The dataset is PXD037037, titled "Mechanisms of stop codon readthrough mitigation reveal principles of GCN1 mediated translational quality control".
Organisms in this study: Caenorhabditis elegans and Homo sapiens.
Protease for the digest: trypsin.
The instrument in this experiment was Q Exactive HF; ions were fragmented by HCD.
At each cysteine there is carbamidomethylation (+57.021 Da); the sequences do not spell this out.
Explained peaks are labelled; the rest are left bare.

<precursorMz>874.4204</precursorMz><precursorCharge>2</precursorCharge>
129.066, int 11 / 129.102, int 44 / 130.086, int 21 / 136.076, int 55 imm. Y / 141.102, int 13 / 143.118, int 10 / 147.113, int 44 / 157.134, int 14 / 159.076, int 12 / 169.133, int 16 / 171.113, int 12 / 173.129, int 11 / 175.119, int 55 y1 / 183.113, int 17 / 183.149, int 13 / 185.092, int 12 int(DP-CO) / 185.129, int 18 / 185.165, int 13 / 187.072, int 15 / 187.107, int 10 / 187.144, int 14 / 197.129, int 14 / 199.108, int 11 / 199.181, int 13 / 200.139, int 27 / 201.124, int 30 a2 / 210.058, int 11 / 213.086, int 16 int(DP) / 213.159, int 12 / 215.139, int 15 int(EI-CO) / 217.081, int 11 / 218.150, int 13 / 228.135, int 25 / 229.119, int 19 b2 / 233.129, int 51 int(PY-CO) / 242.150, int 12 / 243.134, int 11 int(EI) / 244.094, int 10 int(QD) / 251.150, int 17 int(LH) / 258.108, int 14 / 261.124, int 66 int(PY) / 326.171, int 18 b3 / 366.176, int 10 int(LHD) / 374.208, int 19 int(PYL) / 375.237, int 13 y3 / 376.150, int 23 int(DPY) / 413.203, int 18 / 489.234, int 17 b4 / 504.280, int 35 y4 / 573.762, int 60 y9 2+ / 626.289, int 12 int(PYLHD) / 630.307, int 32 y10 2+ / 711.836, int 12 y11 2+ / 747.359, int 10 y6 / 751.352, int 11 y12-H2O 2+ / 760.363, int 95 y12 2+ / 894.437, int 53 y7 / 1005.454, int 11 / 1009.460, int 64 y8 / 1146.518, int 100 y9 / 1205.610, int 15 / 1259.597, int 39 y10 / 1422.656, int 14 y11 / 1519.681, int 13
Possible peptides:
  IDPYLHDFQDEISR (confidence 99%)
Modified residues: none; Molecular formula: C78H114N20O26; Theoretical neutral mass: 1746.8213 Da; Matched intensity: 65%; Backbone bonds with an ion: 10 of 13; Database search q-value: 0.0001; Taxon: Caenorhabditis elegans; Residues whose order the peaks leave open: I1-D2, Q9-D10, I12-S13